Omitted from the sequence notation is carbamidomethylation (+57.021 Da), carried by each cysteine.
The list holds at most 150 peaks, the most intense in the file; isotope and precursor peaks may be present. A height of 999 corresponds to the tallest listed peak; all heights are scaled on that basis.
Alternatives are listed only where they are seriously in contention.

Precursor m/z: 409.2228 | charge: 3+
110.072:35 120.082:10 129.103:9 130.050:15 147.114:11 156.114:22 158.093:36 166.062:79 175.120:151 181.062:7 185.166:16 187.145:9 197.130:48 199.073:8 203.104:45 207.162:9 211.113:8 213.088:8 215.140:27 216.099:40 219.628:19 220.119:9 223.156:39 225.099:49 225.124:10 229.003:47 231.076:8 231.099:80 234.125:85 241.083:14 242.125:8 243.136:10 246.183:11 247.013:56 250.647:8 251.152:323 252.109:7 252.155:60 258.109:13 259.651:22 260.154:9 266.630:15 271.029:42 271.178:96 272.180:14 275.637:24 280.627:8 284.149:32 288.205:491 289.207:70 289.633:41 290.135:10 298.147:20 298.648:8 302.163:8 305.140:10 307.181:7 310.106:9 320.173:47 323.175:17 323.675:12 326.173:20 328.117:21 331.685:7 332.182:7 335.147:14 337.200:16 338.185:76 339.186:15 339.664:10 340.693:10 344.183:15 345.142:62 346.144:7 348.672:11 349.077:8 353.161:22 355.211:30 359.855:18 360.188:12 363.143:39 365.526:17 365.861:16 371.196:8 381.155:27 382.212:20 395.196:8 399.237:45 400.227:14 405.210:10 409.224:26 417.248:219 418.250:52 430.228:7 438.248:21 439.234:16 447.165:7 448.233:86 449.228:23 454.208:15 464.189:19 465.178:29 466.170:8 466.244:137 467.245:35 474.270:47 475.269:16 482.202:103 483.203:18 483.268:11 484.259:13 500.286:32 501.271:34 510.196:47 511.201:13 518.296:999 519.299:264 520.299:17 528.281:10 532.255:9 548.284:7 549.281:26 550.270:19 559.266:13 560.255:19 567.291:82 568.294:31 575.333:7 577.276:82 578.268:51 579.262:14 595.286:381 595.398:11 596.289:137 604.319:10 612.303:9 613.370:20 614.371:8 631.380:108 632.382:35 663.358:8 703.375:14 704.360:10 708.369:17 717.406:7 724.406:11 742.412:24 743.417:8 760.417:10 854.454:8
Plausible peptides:
#1 IHSQEITELR: 99%
Modified residues: none; Elemental formula: C52H88N16O18; Calculated monoisotopic mass: 1224.6463 Da; Backbone bonds with an ion: 8 of 9; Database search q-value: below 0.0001; From protein: Intermediate filament protein ifb-2 (ifb-2, Q19286); Protein positions: 215-224; Organism: Caenorhabditis elegans; Order not shown by the fragments: I1-H2
Assignments: 175.120 = y1, 288.205 = y2, 417.248 = y3, 518.296 = y4, 259.651 = y4++, 631.380 = y5, 760.417 = y6, 251.152 = b2, 338.185 = b3, 466.244 = b4, 595.286 = b5, 298.147 = b5++, 708.369 = b6, 405.210 = b7++, 158.093 = y1-NH3, 271.178 = y2-NH3, 399.237 = y3-H2O, 500.286 = y4-H2O, 501.271 = y4-NH3, 250.647 = y4-H2O++, 613.370 = y5-H2O, 742.412 = y6-H2O, 548.284 = y9-NH3++, 320.173 = b3-H2O, 448.233 = b4-H2O, 577.276 = b5-H2O, 289.633 = b5-NH3++, 223.156 = a2, 438.248 = a4, 567.291 = a5, 409.224 = precursor+++, 187.145 = int. IT-CO, 197.130 = int. IT-H2O, 203.104 = int. TE-CO, 213.088 = int. TE-H2O, 215.140 = int. IT, 216.099 = int. SQ, 225.099 = int. HS, 225.124 = int. EI-H2O, 231.099 = int. TE, 243.136 = int. EI, 258.109 = int. QE, 326.173 = int. EIT-H2O, 335.147 = int. HSQ-H2O, 344.183 = int. EIT, 345.142 = int. SQE, 353.161 = int. HSQ, 371.196 = int. QEI, 482.202 = int. HSQE, 110.072 = H immonium, 252.155 = b2 isotope, 260.154 = y4++ isotope, 272.180 = y2-NH3 isotope, 289.207 = y2 isotope, 290.135 = b5-NH3++ isotope, 298.648 = b5++ isotope, 339.186 = b3 isotope, 346.144 = int. SQE isotope, 418.250 = y3 isotope, 467.245 = b4 isotope, 483.203 = int. HSQE isotope, 519.299 = y4 isotope, 520.299 = y4 2nd isotope, 568.294 = a5 isotope, 596.289 = b5 isotope, 614.371 = y5-H2O isotope, 632.382 = y5 isotope, 743.417 = y6-H2O isotope

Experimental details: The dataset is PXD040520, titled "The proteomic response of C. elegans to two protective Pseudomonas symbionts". Material from Caenorhabditis elegans was analysed. Sample details: material: whole body; genotype: wild type; treatment: Pseudomonas lurida MYb11; time: 12 h post L4 (young adult); medium: peptone-free medium plates. Protein cleavage by trypsin. Fragment spectra were generated by HCD and measured on Orbitrap Fusion Lumos.